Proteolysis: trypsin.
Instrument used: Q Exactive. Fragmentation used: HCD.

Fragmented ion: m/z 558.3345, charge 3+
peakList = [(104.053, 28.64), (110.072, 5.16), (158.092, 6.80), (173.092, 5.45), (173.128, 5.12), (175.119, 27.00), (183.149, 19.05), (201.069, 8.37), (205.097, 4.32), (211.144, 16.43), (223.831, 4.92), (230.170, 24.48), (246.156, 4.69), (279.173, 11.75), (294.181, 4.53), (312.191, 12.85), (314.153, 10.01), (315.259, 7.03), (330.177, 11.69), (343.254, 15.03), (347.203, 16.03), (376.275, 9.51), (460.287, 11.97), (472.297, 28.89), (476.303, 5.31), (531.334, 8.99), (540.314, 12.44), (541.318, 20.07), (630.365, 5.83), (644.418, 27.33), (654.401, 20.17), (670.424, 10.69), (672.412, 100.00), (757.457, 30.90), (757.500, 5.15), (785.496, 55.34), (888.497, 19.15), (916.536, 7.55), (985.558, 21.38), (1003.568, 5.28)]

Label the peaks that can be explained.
[(672.412, "b4"), (785.496, "b5"), (757.457, "y7"), (472.297, "b2"), (104.053, "immonium M"), (644.418, "a4"), (175.119, "y1"), (230.170, "cleaved tag"), (985.558, "b7-H2O"), (654.401, "b4-H2O"), (541.318, "b3-H2O"), (888.497, "y8"), (183.149, "internal LP-CO"), (211.144, "internal LP"), (347.203, "y3"), (343.254, "b1"), (312.191, "internal PLT"), (540.314, "y5-NH3"), (460.287, "y4"), (279.173, "y5++"), (330.177, "y3-NH3"), (670.424, "y6"), (531.334, "a3"), (916.536, "b6"), (315.259, "a1"), (158.092, "y1-NH3"), (173.092, "internal TA"), (1003.568, "b7"), (757.500, "a5"), (246.156, "y2"), (294.181, "internal PLT-H2O")]

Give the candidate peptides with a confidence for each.
[+229.1629]-IESILMSLPLTAR
Probability: 0.99

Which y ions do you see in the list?
y1, y2, y3, y4, y5, y6, y7 and y8.

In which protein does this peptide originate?
Oxygen-dependent coproporphyrinogen-III oxidase, mitochondrial (Cpox, P36552), residues 403 to 415.

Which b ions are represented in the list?
b1, b2, b4, b5, b6 and b7.